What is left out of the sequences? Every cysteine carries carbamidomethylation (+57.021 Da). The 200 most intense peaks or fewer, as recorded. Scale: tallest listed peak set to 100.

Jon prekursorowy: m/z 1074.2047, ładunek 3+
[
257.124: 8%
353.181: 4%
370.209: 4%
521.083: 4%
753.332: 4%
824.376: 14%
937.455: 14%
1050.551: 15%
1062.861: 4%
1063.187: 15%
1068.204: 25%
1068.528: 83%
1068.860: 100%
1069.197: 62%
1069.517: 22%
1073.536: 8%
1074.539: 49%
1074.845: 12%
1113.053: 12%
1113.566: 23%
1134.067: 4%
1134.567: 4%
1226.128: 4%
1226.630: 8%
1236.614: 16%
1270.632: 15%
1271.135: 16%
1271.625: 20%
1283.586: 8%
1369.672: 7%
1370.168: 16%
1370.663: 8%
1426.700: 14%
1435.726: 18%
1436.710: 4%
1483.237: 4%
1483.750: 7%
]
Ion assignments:
753.332  y6
824.376  y7
937.455  y8
1050.551  y9
1236.614  y10
1435.726  y12
1226.128  y20^2+
1369.672  y23^2+
257.124  b2
370.209  b3
353.181  b3-NH3
1134.067  b19-NH3^2+
1068.204  precursor-H2O^3+
1068.528  precursor-NH3^3+
1068.860  precursor-NH3^3+ M+1
1069.197  precursor-NH3^3+ M+2
1134.567  b19-NH3^2+ M+1
1226.630  y20^2+ M+1
1370.168  y23^2+ M+1
1370.663  y23^2+ M+2
Rank 1: QQIITADHDQHKEQIAQWLLANETFDK [probable]
Modified residues: none | Chemical formula: C142H218N40O46 | Monoisotopic mass: 3219.5949 Da | Precursor mass error: -0.8 ppm | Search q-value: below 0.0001 | Taxon: Pseudomonas putida | Neutral mass: 3219.592 Da

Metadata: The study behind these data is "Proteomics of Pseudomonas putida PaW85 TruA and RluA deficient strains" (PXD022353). The sample was prepared from Pseudomonas putida KT2440. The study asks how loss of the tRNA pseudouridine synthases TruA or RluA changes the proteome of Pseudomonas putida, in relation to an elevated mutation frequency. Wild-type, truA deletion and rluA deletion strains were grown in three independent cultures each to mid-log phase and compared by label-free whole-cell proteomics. The sample: strain: PaW85 (KT2440 isogenic); material: whole cells; genotype: rluA deletion; medium: M9 glucose + casamino acids; time: mid-log phase. Digested with trypsin. Run on LTQ Orbitrap XL.